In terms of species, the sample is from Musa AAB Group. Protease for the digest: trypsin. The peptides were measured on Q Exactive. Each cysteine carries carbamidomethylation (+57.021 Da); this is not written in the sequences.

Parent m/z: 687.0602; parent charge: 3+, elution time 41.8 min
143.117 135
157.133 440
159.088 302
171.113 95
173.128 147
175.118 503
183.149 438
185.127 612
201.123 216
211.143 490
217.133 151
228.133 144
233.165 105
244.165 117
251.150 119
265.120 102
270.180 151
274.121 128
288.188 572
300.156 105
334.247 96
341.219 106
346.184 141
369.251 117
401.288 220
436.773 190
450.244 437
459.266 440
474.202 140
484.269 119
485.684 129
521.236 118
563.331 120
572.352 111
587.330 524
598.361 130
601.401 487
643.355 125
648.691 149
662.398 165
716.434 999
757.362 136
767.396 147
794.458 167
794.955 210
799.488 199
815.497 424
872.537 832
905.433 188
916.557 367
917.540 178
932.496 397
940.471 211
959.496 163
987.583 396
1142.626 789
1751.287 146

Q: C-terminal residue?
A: Arginine [R].

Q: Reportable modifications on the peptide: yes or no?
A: No, none to report.

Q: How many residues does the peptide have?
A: The peptide has 19 residues.

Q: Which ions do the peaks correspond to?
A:
y1 +R 175.118
y3 +LL 401.288
y5 +SI 601.401
y6 +D 716.434
y7 +V 815.497
y8 +T 916.557
y9 +A 987.583
y14++ 794.458
b2 +LA 185.127
b4 +VG 341.219
b9 959.496
a2 157.133
internal AVG 228.133
internal DLA 300.156
y14++ iso1 794.955

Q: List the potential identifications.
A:
#1 LAVGMPFKDLATVDSILLR (confidence 99%)

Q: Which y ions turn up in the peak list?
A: y1, y3, y5, y6, y7, y8, y9 and y14.